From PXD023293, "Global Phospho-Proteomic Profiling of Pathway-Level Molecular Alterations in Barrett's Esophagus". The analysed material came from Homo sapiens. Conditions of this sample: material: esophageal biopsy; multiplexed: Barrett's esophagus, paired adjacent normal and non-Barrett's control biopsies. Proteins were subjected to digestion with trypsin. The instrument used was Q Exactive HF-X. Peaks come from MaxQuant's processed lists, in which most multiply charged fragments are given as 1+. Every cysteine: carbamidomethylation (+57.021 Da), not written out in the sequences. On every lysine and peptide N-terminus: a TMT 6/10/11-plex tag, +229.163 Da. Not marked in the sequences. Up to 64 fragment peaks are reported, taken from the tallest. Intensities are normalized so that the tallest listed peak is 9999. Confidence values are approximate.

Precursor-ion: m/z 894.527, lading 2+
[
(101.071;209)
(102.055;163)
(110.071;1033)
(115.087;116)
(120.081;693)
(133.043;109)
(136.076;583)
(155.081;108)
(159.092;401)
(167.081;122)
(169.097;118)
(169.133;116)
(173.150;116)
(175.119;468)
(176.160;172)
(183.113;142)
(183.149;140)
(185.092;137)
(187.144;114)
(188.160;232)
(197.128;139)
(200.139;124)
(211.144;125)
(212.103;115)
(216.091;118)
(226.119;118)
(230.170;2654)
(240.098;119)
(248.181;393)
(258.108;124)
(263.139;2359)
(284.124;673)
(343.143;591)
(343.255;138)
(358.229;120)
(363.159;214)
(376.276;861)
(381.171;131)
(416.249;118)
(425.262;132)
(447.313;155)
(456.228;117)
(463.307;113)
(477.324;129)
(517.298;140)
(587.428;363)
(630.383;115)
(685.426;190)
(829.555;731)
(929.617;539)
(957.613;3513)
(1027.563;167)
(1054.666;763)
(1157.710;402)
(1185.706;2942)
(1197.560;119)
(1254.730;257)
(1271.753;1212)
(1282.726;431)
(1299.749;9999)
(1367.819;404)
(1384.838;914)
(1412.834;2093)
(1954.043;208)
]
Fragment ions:
| m/z | ion |
|---|---|
| 263.14 | y2 +PF |
| 587.43 | b1 +K |
| 829.56 | b3 +LE |
| 957.61 | b4 +Q |
| 1054.67 | b5 +P |
| 1185.71 | b6 +M |
| 1299.75 | b7 +N |
| 1412.83 | b8 +L |
| 1282.73 | b7-NH3 |
| 929.62 | a4 |
| 1157.71 | a6 |
| 1271.75 | a7 |
| 1384.84 | a8 |
| 183.15 | int. IP-CO |
| 211.14 | int. IP |
| 226.12 | int. QP |
| 240.10 | int. EQ-H2O |
| 258.11 | int. EQ |
| 343.14 | int. PMN |
| 456.23 | int. PMNL |
| 101.07 | Q immonium |
| 102.06 | E immonium |
| 120.08 | F immonium |
| 230.17 | intact tag |
Matches:
1. KLEQPMNLIPF: 0.99
Chemical formula: C78[13C]8H140N16[15N]2O20S
Calculated mass: 1787.0421 Da
Matched intensity: 77%
Bonds covered: 8 of 10
Residues whose order the peaks leave open: L2-E3, P10-F11